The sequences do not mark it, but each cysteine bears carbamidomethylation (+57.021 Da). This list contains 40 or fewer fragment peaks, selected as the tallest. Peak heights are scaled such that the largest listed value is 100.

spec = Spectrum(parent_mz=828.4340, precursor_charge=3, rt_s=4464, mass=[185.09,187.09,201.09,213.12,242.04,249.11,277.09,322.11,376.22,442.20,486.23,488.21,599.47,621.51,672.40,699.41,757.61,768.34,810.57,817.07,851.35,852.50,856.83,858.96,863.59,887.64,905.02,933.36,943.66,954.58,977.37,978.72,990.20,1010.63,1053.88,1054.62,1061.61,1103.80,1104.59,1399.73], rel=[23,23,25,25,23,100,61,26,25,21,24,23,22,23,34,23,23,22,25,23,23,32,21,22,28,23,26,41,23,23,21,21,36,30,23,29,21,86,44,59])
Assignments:
y_2	242.04
y_4	488.21
y_12	1399.73
y_15^2	905.02
y_16^2	933.36
y_17^2	990.20
y_18^2	1054.62
y_19^2	1103.80
b_2	277.09
b_3	376.22
a_2	249.11
y_13^2 or y_20-H2O^3	768.34
Sequence: YLVELGCIK(+8.01)PLCDLLTVMDSK(+8.01)
Certainty: probable, 90%
Share of listed intensity explained: 43%; Bonds covered: 8 of 20; Source protein: Importin subunit alpha-5 (KPNA1, P52294); Residues: 418-438; Protein's organism: Homo sapiens; Observed mass: 2482.280 Da; Order not fixed by the main ion series: Y1-L2, C7-K9, P10-V17, M18-D19, S20-K21

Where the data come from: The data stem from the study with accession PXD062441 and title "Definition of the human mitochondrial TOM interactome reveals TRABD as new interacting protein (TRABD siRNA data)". Taxon: Homo sapiens. Sample details: strain: HEK293 Flp-In T-REx; material: whole cell lysate; medium: SILAC DMEM high glucose with 10% dialyzed FBS; time: 72 h after siRNA transfection; silac mix: TRABD siRNA versus non-targeting siRNA. The protease here was trypsin. Instrument: Orbitrap Ascend; fragmentation: HCD. Low-resolution MS/MS; allow 0.5 m/z on fragment masses.